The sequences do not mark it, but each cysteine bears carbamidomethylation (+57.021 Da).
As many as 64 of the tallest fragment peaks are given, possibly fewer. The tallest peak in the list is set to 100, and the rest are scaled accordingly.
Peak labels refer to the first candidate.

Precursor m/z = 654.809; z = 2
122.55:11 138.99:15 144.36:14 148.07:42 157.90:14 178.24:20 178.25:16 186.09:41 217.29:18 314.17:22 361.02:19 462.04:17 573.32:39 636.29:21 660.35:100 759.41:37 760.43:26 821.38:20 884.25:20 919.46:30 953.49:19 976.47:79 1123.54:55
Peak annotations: b2 (186.09), y6 (573.32), y7 (660.35), y8 (759.41), y9 (919.46), y10 (976.47), y11 (1123.54)
Proposed sequence: GQFGCVSGAGNVR [99%]
Chemical formula: C53H85N19O18S
Theoretical neutral mass: 1307.6041 Da
Matched intensity: 55%
Bond coverage: 6 of 12
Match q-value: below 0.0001
Species: Caenorhabditis elegans
Precursor neutral mass: 1307.603 Da

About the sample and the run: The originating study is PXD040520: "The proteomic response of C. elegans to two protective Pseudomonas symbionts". The sample was taken from Caenorhabditis elegans. About 1,500 worms per replicate were lysed with SDS/guanidinium buffer, sonicated with glass beads, reduced, alkylated and digested by SP3. Label-free DDA HCD nanoLC-MS/MS used a 2 h gradient on a 50 cm C18 column with an Orbitrap Fusion Lumos. Sample details: material: whole body; genotype: wild type; treatment: Pseudomonas lurida MYb11; time: 12 h post L4 (young adult); medium: peptone-free medium plates. Peptides were produced with trypsin as the protease. MS instrument: Orbitrap Fusion Lumos | fragmentation: HCD.